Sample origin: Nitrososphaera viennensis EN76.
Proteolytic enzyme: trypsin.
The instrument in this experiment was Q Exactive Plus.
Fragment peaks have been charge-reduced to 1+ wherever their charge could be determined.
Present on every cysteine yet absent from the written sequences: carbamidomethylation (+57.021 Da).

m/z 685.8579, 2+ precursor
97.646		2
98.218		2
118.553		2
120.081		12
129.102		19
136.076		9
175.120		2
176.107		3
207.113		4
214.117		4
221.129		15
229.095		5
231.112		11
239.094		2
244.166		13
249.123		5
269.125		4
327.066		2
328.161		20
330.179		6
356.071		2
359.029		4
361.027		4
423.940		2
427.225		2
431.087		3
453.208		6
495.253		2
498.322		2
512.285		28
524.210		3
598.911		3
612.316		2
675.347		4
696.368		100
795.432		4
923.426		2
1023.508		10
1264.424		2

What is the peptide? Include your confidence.
1. FTVNNVPSPGNPK [99%]

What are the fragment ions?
{"immonium F": 120.08, "y1-H2O": 129.10, "int(VN)": 214.12, "a2": 221.13, "int(NN)": 229.10, "b2-H2O": 231.11, "y2": 244.17, "b2": 249.12, "int(PGN)": 269.13, "int(VNN)": 328.16, "b3-H2O": 330.18, "int(PSPGN)": 453.21, "y5-NH3": 495.25, "y5": 512.29, "y12++": 612.32, "b6": 675.35, "y7": 696.37, "y8": 795.43, "y10": 1023.51}

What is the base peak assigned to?
For m/z 696.368, the assignment is y7: the last 7 residues (PSPGNPK), charge 1+.

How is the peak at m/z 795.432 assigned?
m/z: 795.432 | Ion: y8 | Description: the last 8 residues (VPSPGNPK), charge 1+

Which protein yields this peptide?
L-aspartate dehydrogenase (nadX, A0A060HLV1), residues 242 to 254.

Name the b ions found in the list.
b2 and b6.